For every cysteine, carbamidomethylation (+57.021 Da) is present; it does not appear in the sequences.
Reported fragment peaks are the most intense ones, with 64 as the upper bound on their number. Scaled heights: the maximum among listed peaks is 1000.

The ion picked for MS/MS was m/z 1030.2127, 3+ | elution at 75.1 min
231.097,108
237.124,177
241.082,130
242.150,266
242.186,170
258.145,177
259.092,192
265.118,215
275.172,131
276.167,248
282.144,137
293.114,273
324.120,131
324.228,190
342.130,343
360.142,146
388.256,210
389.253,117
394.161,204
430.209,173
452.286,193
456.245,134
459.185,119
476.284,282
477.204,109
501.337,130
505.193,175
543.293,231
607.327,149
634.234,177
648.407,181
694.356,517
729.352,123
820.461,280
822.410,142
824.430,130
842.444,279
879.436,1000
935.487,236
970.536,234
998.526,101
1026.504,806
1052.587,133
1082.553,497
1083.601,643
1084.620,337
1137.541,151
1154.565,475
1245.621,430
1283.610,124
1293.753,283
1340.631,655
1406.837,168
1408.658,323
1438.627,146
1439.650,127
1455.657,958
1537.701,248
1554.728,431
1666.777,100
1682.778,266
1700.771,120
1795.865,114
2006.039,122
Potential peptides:
- LKPTTPFGQLPILQVDGEQFGQSMSITR (prob. 99%)
Mods: none
Monoisotopic mass: 3087.6063 Da
Error: +3.2 ppm
Intensity explained: 54%
Bond coverage: 17 of 27
Observed mass: 3087.616 Da
Annotated peaks: {"int QL": 242.150, "b2": 242.186, "y2": 276.167, "int LPI": 324.228, "y3": 389.253, "int PFGQ": 430.209, "int QLPI": 452.286, "int LQVD": 456.245, "y4": 476.284, "int PFGQL": 543.293, "y5": 607.327, "y6": 694.356, "y7": 822.410, "y8": 879.436, "b9": 970.536, "y9": 1026.504, "y10-NH3": 1137.541, "y10": 1154.565, "y11": 1283.610, "b12": 1293.753, "y12": 1340.631, "b13": 1406.837, "y13-NH3": 1438.627, "y13": 1455.657, "y14-NH3": 1537.701, "y14": 1554.728, "y15": 1682.778, "y16": 1795.865}
Likely interfering peptide: EETYEYYFDGDFLIQK (2+, m/z 1030.47): b2 259.092, y2 275.172, b3 360.142, y3 388.256, y4 501.337, y5 648.407, y7 820.461, y8 935.487, y9 1082.553, y10 1245.621

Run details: The proteins had been digested by trypsin. Frag. method: HCD.